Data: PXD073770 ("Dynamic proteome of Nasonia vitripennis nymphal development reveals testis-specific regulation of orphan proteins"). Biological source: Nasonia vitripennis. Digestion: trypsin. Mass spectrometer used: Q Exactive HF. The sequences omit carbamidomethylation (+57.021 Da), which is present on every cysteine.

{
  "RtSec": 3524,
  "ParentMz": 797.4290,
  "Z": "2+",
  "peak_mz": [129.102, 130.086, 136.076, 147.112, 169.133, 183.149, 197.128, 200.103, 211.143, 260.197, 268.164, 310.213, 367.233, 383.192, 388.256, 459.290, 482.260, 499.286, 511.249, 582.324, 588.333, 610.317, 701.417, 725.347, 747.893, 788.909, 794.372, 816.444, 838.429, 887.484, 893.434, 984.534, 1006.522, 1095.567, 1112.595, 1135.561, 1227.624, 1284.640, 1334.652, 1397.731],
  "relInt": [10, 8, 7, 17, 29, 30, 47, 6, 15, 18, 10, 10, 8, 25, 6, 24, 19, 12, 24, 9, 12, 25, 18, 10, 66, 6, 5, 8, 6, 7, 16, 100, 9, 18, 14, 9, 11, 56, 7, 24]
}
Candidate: VPIGDQPADIEAQIK - confident
Molecular formula: C70H116N18O24
Bonds covered: 14 of 14
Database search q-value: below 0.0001
Stretches of unproven order: none
Fragment ions:
y1 147.112
y2 260.197
y3 388.256
y4 459.290
y5 588.333
y6 701.417
y7 816.444
y8 887.484
y9 984.534
y10 1112.595
y11 1227.624
y12 1284.640
y13 1397.731
y14(2+) 747.893
b2 197.128
b3 310.213
b4 367.233
b5 482.260
b6 610.317
b9 893.434
b10 1006.522
b11 1135.561
b13 1334.652
y1-H2O 129.102
y1-NH3 130.086
y10-NH3 1095.567
a2 169.133
a6 582.324
prec-NH3(2+) 788.909
internal PI-CO 183.149
internal AQ 200.103
internal PI 211.143
internal PIG 268.164
internal PIGD 383.192
internal PIGDQ 511.249